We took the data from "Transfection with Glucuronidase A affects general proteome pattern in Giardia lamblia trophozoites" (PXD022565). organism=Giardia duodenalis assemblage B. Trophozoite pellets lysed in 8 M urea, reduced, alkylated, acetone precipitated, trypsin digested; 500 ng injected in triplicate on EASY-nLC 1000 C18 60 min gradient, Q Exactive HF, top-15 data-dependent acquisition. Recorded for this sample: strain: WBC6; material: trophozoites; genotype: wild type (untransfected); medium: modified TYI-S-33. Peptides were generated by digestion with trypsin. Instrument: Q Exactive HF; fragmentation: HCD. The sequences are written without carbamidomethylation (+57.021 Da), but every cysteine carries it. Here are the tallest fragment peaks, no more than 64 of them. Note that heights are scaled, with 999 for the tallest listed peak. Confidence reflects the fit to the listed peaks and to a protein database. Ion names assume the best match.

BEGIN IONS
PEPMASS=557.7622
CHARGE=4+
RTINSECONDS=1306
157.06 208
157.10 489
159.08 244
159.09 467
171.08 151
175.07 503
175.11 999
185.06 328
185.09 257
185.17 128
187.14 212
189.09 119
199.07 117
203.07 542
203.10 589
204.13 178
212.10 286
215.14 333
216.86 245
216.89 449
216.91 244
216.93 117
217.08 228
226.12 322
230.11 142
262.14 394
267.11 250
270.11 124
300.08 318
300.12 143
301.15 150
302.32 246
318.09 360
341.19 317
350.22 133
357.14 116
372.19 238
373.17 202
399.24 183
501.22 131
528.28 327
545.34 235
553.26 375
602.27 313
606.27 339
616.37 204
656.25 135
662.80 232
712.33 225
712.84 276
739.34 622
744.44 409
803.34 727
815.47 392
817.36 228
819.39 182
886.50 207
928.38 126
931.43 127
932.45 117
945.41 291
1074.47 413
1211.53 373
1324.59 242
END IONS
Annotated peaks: y2 = 204.13; y3 = 341.19; y4 = 501.22; y5 = 602.27; y7 = 817.36; y8 = 945.41; y9 = 1074.47; y10 = 1211.53; y10^2 = 606.27; y11 = 1324.59; y11^2 = 662.80; y12^2 = 712.33; y14^2 = 819.39; b2 = 203.10; y8-NH3 = 928.38; b2-H2O = 185.09; b3-H2O = 300.12; a2 = 175.11; p-H2O^4 = 553.26; DSD-H2O internal = 300.08; DSD internal = 318.09; VIH internal = 350.22; y12^2 13C = 712.84
Plausible peptides:
#1 TTDSDATIVIHEQSQTCHGK - very high
Chemical formula: C90H146N28O36S | Precursor error: +1.0 ppm | Backbone bonds with an ion: 12 of 19 | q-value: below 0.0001 | Measured neutral mass: 2227.020 Da